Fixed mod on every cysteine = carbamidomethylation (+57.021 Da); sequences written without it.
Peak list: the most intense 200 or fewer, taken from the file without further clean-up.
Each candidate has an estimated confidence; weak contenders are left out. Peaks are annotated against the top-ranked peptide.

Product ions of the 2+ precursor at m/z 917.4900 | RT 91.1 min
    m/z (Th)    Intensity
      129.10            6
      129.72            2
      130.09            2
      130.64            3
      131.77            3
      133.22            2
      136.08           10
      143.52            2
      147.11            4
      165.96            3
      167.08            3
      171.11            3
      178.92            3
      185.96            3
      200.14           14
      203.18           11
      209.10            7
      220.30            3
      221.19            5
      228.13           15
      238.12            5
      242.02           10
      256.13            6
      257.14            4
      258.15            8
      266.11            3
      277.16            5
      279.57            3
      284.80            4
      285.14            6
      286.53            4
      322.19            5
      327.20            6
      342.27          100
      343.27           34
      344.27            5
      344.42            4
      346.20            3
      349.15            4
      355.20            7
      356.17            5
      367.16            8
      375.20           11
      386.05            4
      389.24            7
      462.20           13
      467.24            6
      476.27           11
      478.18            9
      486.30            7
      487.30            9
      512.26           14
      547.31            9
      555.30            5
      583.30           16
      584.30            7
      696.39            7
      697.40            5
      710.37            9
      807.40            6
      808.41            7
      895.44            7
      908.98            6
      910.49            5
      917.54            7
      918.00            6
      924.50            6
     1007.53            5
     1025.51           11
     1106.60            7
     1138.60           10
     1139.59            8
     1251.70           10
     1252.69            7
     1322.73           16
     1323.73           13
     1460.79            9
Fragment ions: 1322.73 is y12 | 583.30 is b5 | 228.13 is b2 | 512.26 is b4 | 200.14 is a2 | 1323.73 is y12+i | 1025.51 is y9 | 476.27 is y4 | 375.20 is b3 | 136.08 is immonium Y | 1251.70 is y11 | 1138.60 is y10 | 547.31 is y5 | 710.37 is y6 | 258.15 is y2-H2O | 1106.60 is b10-H2O | 389.24 is y3 | 696.39 is b6 | 908.98 is precursor-NH3(2+) | 129.10 is y1-H2O | 924.50 is b8 | 322.19 is int HAI | 1007.53 is b9-H2O | 910.49 is y8 | 356.17 is int FHA | 697.40 is b6+i | 147.11 is y1 | 130.09 is y1-NH3
Top candidate: NLFHAILDTVYASLEK
ID confidence: high, 99%
Molecular formula: C85H132N20O25
Precursor error: -1.0 ppm
Explained intensity: 39%
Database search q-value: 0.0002

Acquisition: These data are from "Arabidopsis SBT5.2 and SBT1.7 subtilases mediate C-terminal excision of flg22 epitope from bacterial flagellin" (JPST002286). The study sought Arabidopsis apoplastic proteases that cleave bacterial flagellin at the C-terminus of the flg22 epitope. Proteins secreted into submerged culture medium were separated by native two-dimensional electrophoresis, active gel pieces were found with a fluorescence-quenching substrate and identified by in-gel digestion proteomics. Flagellin digests made with medium from wild-type and subtilase mutant plants were compared, and the leaf apoplast proteome was compared with the submerged culture medium proteome. Sample details: organism: Arabidopsis thaliana; strain: Columbia; material: submerged culture medium; genotype: wild type; medium: B5 liquid medium with 1% sucrose; extract: Lys-C/trypsin digest. Proteins were proteolysed with trypsin. Which instrument and fragmentation? Q Exactive and HCD.